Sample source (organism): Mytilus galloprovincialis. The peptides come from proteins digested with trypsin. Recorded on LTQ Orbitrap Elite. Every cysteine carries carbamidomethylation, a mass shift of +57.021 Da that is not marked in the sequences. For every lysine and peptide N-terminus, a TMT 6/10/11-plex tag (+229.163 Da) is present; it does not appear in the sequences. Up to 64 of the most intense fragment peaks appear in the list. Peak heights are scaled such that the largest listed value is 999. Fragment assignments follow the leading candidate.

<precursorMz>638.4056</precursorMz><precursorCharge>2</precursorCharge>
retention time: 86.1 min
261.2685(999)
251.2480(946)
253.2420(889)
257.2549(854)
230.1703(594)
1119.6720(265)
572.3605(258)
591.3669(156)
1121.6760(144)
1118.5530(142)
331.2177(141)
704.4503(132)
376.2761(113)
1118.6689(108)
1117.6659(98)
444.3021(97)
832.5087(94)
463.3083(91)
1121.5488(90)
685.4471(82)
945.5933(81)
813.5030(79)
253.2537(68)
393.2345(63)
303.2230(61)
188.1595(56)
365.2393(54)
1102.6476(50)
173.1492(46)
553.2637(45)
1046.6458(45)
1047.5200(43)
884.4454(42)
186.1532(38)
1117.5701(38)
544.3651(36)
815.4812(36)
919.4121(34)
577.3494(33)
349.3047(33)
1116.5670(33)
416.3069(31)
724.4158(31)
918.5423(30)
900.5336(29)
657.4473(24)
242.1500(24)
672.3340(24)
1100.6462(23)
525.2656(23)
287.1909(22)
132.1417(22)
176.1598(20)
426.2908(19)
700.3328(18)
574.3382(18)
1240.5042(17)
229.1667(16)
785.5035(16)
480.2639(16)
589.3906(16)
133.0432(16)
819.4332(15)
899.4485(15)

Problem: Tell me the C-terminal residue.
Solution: Lysine, symbol K.

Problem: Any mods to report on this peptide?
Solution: The answer is no.

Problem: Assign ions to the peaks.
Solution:
376.2761 y1 +K
463.3083 y2 +S
591.3669 y3 +Q
704.4503 y4 +I
832.5087 y5 +Q
945.5933 y6 +L
331.2177 b1 +T
444.3021 b2 +L
572.3605 b3 +Q
685.4471 b4 +I
813.5030 b5 +Q
900.5336 b6 +S
574.3382 y3-NH3
815.4812 y5-NH3
426.2908 b2-H2O
303.2230 a1
416.3069 a2
544.3651 a3
657.4473 a4
785.5035 a5
230.1703 whole tag

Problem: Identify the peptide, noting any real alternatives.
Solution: TLQIQSK [firm]